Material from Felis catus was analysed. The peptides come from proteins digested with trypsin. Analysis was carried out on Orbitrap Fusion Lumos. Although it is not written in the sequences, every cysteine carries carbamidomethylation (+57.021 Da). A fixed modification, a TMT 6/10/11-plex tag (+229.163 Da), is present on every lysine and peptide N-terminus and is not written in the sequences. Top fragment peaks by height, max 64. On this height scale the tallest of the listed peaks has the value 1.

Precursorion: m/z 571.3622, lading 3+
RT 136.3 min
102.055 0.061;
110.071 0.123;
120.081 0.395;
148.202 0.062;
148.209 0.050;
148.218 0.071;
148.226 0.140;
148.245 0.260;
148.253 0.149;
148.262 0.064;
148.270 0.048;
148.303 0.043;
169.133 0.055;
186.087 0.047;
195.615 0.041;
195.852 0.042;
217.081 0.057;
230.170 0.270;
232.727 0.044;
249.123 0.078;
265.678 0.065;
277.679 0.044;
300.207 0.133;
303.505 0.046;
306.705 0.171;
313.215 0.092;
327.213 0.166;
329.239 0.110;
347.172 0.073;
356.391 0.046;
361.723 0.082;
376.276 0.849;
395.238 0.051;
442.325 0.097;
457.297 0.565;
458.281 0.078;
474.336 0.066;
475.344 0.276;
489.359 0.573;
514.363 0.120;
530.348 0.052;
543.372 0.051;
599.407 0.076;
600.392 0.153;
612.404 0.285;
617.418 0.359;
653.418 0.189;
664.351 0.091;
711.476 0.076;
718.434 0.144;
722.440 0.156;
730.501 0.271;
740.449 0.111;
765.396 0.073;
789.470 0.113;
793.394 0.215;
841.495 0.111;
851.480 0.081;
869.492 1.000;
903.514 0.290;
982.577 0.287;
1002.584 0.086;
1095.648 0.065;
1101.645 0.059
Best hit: VQPVSEILQLK
Match probability: 99%
Modifications: only the fixed ones | Calculated monoisotopic mass: 1711.0650 Da | Explained intensity: 52% | Protein match: Ectonucleotide pyrophosphatase/phosphodiesterase family member 3 (ENPP3, A0ABI7XG65) | Location: 854-864 | Taxon: Felis catus | Order taken from the database: P3-V4
Labelled peaks:
102.055 0.061 imm E;
110.071 0.123 ?;
120.081 0.395 ?;
148.202 0.062 ?;
148.209 0.050 ?;
148.218 0.071 ?;
148.226 0.140 ?;
148.245 0.260 ?;
148.253 0.149 ?;
148.262 0.064 ?;
148.270 0.048 ?;
148.303 0.043 ?;
169.133 0.055 ?;
186.087 0.047 ?;
195.615 0.041 ?;
195.852 0.042 ?;
217.081 0.057 int(SE);
230.170 0.270 cleaved tag;
232.727 0.044 ?;
249.123 0.078 ?;
265.678 0.065 ?;
277.679 0.044 ?;
300.207 0.133 ?;
303.505 0.046 ?;
306.705 0.171 ?;
313.215 0.092 ?;
327.213 0.166 ?;
329.239 0.110 b1;
347.172 0.073 ?;
356.391 0.046 ?;
361.723 0.082 ?;
376.276 0.849 y1;
395.238 0.051 ?;
442.325 0.097 ?;
457.297 0.565 b2;
458.281 0.078 ?;
474.336 0.066 ?;
475.344 0.276 ?;
489.359 0.573 y2;
514.363 0.120 ?;
530.348 0.052 ?;
543.372 0.051 ?;
599.407 0.076 y3-H2O;
600.392 0.153 y3-NH3;
612.404 0.285 ?;
617.418 0.359 y3;
653.418 0.189 b4;
664.351 0.091 ?;
711.476 0.076 ?;
718.434 0.144 ?;
722.440 0.156 b5-H2O;
730.501 0.271 y4;
740.449 0.111 b5;
765.396 0.073 ?;
789.470 0.113 ?;
793.394 0.215 ?;
841.495 0.111 a6;
851.480 0.081 b6-H2O;
869.492 1.000 b6;
903.514 0.290 ?;
982.577 0.287 b7;
1002.584 0.086 ?;
1095.648 0.065 ?;
1101.645 0.059 ?
Another precursor seems to contribute: LDLFANVVHVK/3 at m/z 571.69, with b2 458.281, y2 475.344, y3 612.404, y4 711.476, b4 718.434, b5 789.470, b6 903.514, b7 1002.584, b8 1101.645